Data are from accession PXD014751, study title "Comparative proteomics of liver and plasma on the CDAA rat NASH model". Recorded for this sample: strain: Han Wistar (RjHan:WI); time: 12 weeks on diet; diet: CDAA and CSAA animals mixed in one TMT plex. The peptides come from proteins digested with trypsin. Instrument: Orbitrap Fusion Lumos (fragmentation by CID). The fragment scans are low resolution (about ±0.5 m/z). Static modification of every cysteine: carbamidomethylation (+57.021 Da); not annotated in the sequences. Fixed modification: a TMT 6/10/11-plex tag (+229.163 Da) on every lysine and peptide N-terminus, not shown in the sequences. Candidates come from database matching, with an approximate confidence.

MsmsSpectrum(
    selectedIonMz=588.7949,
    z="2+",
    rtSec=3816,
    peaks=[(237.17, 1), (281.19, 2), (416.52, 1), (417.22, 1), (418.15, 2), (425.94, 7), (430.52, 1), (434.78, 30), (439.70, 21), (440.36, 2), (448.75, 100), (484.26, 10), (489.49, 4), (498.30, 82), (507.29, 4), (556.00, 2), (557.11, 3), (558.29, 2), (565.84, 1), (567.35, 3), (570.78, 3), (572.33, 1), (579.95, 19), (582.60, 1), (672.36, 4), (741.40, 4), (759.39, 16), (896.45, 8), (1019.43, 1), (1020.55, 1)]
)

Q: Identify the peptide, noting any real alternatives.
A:
#1 EAQNSHVY (very strong)

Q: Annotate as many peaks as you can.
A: 448.75 [b6++]; 498.30 [b7++]; 439.70 [b6-H2O++]; 579.95 [precursor-H2O++]; 759.39 [b5+]; 896.45 [b6+]; 741.40 [b5-H2O+]; 672.36 [b4+]; 558.29 [b3+]; 281.19 [y2+]; 418.15 [y3+]

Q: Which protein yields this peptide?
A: DNA polymerase delta interacting protein 2 (Poldip2, A0A8I6A984), residues 283 to 290.